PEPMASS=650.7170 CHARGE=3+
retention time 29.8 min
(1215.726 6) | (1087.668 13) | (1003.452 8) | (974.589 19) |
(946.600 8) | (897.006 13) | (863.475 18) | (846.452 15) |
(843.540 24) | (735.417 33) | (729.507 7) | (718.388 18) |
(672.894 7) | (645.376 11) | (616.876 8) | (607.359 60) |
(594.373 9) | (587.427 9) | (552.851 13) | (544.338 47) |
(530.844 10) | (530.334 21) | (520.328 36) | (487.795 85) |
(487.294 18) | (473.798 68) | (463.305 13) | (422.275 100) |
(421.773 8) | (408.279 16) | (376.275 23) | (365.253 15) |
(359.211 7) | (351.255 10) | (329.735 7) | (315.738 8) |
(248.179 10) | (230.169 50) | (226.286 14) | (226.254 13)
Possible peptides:
- (+229.16)-K(+229.16)AANMLQQSGSK(+229.16)	0.99
Elemental formula: C75[13C]12H151N20[15N]3O24S | Calculated monoisotopic mass: 1949.1337 Da | Explained intensity: 69% | Source protein: ATP-dependent DNA helicase Q1 (RECQL, P46063) | Protein positions: 626-637 | Neutral mass: 1949.129 Da
Fragment ions:
whole tag	230.169
b2^2	329.735
y5-18^2	359.211
b3^2	365.253
y1	376.275
b4^2	422.275
y2	463.305
b5^2	487.795
y3	520.328
b6^2	544.338
b1	587.427
y4	607.359
y5-17	718.388
b3	729.507
y5	735.417
b4	843.540
y6-17	846.452
y6	863.475
b5	974.589
b6	1087.668
b7	1215.726

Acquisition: The specimen is from Homo sapiens. Sample details: strain: SaOS-2; material: osteosarcoma cells; tmt mix: MST4 overexpression and empty vector control, three replicates each. For digestion, trypsin was used. Fragment spectra were generated by HCD and measured on Orbitrap Fusion.